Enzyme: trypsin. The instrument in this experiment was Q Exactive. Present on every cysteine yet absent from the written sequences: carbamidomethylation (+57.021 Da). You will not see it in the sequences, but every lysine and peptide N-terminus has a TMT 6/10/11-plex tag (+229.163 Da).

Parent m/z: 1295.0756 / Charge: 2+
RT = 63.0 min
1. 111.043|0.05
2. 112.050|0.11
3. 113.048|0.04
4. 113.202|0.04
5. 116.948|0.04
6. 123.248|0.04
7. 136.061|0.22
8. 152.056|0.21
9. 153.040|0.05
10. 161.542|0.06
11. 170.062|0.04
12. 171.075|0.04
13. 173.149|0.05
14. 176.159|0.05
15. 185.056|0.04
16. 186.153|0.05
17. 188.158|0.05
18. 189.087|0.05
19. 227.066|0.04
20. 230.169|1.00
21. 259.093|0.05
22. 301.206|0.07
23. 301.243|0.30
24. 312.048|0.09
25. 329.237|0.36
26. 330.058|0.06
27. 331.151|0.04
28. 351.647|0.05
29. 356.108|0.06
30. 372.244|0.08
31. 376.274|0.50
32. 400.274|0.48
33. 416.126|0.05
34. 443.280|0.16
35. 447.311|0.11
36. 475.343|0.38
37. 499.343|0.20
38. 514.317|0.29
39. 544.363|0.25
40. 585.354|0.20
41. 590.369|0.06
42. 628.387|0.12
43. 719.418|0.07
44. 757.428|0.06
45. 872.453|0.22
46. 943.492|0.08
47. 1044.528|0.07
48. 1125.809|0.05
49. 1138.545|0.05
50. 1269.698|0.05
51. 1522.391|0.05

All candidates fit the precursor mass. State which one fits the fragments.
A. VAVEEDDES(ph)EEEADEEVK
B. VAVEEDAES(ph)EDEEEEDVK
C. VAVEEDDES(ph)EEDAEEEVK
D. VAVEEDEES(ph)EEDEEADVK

B, sequence VAVEEDAES(ph)EDEEEEDVK. Matched b and y ions by option: 8 for A, 11 for B, 8 for C and 9 for D.

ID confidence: 99%
Explained peaks:
376.274,y1
475.343,y2
590.369,y3
719.418,y4
329.237,b1
400.274,b2
499.343,b3
628.387,b4
757.428,b5
872.453,b6
943.492,b7
301.243,a1
259.093,internal EE
230.169,cleaved tag